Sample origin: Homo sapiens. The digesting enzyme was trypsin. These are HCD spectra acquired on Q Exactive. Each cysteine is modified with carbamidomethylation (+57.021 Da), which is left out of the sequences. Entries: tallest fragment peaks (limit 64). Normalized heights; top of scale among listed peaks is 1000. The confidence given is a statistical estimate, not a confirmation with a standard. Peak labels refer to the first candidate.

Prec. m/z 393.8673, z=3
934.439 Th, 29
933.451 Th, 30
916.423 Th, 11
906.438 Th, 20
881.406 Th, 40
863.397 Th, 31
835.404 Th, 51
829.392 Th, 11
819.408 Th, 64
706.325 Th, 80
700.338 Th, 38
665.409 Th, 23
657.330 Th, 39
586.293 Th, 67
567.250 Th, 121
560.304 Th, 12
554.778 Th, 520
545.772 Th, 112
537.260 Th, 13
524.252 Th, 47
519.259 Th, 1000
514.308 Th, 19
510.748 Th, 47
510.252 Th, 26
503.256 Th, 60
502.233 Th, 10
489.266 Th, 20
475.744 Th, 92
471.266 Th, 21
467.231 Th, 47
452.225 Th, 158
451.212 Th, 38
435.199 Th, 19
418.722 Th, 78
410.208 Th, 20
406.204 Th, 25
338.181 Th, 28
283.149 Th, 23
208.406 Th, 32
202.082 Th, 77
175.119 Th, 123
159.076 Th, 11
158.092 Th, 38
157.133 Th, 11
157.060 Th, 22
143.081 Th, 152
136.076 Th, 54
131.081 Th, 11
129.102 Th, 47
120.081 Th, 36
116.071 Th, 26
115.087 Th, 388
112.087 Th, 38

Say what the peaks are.
| m/z | ion |
|---|---|
| 175.119 | y1 |
| 338.181 | y2 |
| 452.225 | y3 |
| 567.250 | y4 |
| 418.722 | y6++ |
| 475.744 | y7++ |
| 519.259 | y8++ |
| 554.778 | y9++ |
| 143.081 | b2 |
| 158.092 | y1-NH3 |
| 435.199 | y3-NH3 |
| 706.325 | y5-NH3 |
| 819.408 | y6-NH3 |
| 410.208 | y6-NH3++ |
| 933.451 | y7-NH3 |
| 467.231 | y7-NH3++ |
| 510.252 | y8-H2O++ |
| 510.748 | y8-NH3++ |
| 545.772 | y9-H2O++ |
| 115.087 | a2 |
| 131.081 | AS-CO internal |
| 159.076 | AS internal |
| 202.082 | SN internal |
| 471.266 | SNLR internal |
| 112.087 | imm R-NH3 |
| 136.076 | imm Y |

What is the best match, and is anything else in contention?
AASNLRDNYR, probability 0.99

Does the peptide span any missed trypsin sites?
Count: 1. Location: after R6.

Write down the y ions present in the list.
y1, y2, y3, y4, y6, y7, y8 and y9.

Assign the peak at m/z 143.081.
The ion observed at m/z 143.081 is b2. It represents the first 2 residues (AA), charge 1+.